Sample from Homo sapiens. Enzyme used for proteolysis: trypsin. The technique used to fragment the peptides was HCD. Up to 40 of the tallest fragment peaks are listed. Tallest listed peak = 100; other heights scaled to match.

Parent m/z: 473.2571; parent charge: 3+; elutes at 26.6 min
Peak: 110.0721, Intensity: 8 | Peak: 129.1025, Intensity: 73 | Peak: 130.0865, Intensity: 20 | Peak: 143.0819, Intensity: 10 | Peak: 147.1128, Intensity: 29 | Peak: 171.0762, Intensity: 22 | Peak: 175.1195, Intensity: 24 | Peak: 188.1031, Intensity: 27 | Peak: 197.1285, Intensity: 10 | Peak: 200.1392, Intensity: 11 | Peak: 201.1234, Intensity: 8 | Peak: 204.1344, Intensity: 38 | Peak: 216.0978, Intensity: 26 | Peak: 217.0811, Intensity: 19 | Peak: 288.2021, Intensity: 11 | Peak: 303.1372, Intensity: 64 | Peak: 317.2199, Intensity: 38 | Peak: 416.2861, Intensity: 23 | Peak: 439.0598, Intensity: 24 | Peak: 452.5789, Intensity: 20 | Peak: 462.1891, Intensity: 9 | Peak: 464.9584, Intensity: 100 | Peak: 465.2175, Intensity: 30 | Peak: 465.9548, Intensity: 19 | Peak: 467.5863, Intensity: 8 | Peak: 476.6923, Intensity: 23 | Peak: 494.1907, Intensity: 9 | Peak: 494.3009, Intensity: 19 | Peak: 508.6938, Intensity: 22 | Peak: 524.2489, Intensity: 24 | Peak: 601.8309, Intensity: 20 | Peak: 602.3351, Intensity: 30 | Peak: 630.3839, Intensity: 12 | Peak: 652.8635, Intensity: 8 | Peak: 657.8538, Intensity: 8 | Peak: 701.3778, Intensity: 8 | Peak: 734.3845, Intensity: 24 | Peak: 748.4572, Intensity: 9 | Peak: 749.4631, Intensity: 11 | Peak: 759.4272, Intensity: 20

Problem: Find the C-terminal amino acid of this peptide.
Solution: Lysine, symbol K.

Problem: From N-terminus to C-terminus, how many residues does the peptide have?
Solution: 13 residues long.

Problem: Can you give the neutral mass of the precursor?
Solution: 1416.749 Da [(m/z − 1.00728) × 3].

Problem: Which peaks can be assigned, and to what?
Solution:
| m/z | ion |
|---|---|
| 129.1025 | y1-18 |
| 130.0865 | y1-17 |
| 147.1128 | y1 |
| 188.1031 | a2 |
| 204.1344 | y2 |
| 216.0978 | b2 |
| 317.2199 | y3 |
| 416.2861 | y4 |
| 467.5863 | precursor-17^3+ |
| 601.8309 | y11^2+ |
| 602.3351 | y11^2+ isotope |
| 630.3839 | y6 |
| 759.4272 | y7 |

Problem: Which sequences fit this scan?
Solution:
* NTSEVKEDVVLGK - 99%